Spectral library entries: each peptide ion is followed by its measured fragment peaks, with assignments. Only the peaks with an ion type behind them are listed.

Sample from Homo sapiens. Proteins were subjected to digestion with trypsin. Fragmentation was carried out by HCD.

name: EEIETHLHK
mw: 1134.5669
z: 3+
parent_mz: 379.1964
mz_array: [110.072, 129.102, 130.087, 147.113, 231.098, 241.082, 259.092, 266.161, 284.172, 309.179, 318.185, 350.146, 352.197, 354.165, 368.155, 373.701, 382.706, 397.255, 430.243, 439.249, 481.241, 489.257, 516.304, 534.314, 617.351, 635.363, 746.393, 764.405]
intensity_array: [0.27, 0.80, 0.27, 0.52, 0.16, 1.00, 0.05, 0.37, 0.32, 0.14, 0.21, 0.38, 0.13, 0.16, 0.05, 0.71, 0.38, 0.24, 0.24, 0.50, 0.20, 0.12, 0.11, 0.26, 0.20, 0.58, 0.10, 0.16]
annotation: ["imm(H)", "y1-H2O", "y1-NH3", "y1", "a2", "b2-H2O", "b2", "y2-H2O", "y2", "y5-H2O 2+", "y5 2+", "int. ETH-H2O", "int. THL", "b3-H2O", "int. ETH", "y6-H2O 2+", "y6 2+", "y3", "y7-H2O 2+", "y7 2+", "int. IETH", "int. THLH", "y4-H2O", "y4", "y5-H2O", "y5", "y6-H2O", "y6"]
Estimated confidence: high

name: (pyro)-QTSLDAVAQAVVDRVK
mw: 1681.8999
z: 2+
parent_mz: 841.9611
mz_array: [101.071, 129.102, 130.086, 143.118, 147.113, 171.114, 173.128, 201.123, 385.209, 402.281, 413.205, 528.232, 578.345, 599.267, 616.382, 698.337, 715.445, 786.472, 832.939, 833.447, 914.528, 968.480, 985.576, 1084.657]
intensity_array: [0.11, 0.46, 0.32, 0.13, 0.42, 0.10, 0.13, 0.39, 0.12, 0.13, 0.31, 0.83, 0.35, 0.90, 0.09, 0.32, 0.37, 0.37, 0.09, 0.10, 0.37, 0.10, 1.00, 0.15]
annotation: ["imm(Q)", "y1-H2O", "y1-NH3", "int. AV-CO", "y1", "int. AV", "int. SL-CO", "int. SL", "a4", "y3", "b4", "b5", "y11 2+", "b6", "y5", "b7", "y6", "y7", "parent-H2O 2+", "parent-NH3 2+", "y8", "b10", "y9", "y10"]
Estimated confidence: high

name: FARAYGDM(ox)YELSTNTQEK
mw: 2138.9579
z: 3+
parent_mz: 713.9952
mz_array: [101.071, 102.055, 120.081, 129.103, 130.087, 136.076, 147.113, 201.124, 235.108, 258.145, 276.156, 464.704, 609.307, 610.756, 619.303, 702.342, 720.348, 781.355, 807.385, 920.468, 928.403, 1091.474]
intensity_array: [0.08, 0.30, 0.43, 0.40, 0.30, 0.95, 0.52, 0.55, 0.09, 0.14, 0.08, 0.17, 0.11, 0.13, 0.13, 0.11, 0.38, 0.37, 1.00, 0.62, 0.55, 0.12]
annotation: ["imm(Q)", "imm(E)", "imm(F)", "y1-H2O", "y1-NH3", "imm(Y)", "y1", "int. LS", "int. AY", "y2-H2O", "y2", "b8 2+", "b5", "b10 2+", "y5", "y6-H2O", "y6", "b7", "y7", "y8", "b8", "b9"]
Estimated confidence: high

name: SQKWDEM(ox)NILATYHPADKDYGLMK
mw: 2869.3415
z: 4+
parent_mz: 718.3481
mz_array: [110.073, 129.104, 130.089, 136.077, 147.114, 159.093, 216.100, 273.138, 278.156, 301.133, 461.197, 473.220, 518.218, 569.291, 569.793, 574.763, 611.328, 637.816, 726.360, 756.343, 769.869, 774.350, 796.387, 805.393, 852.937, 854.449, 861.936, 921.385, 975.499, 1035.428, 1137.574, 1274.643]
intensity_array: [0.17, 0.11, 0.02, 0.06, 0.03, 0.04, 0.16, 0.03, 0.10, 0.04, 0.10, 0.04, 0.14, 0.04, 0.05, 0.13, 0.16, 0.17, 0.04, 0.04, 0.20, 0.05, 0.06, 0.42, 0.05, 0.06, 1.00, 0.05, 0.05, 0.21, 0.48, 0.05]
annotation: ["imm(H)", "y1-H2O", "y1-NH3", "imm(Y)", "y1", "imm(W)", "b2", "int. YH-CO", "y2", "int. YH", "b7 2+", "int. ATYH", "b8 2+", "y10 2+", "y10 2+ isotope", "b9 2+", "y5", "y11 2+", "y6", "b6-H2O", "y13 2+", "b6", "y14-H2O 2+", "y14 2+", "y15-H2O 2+", "y7", "y15 2+", "b7", "y17 2+", "b8", "y10", "y11"]
Estimated confidence: high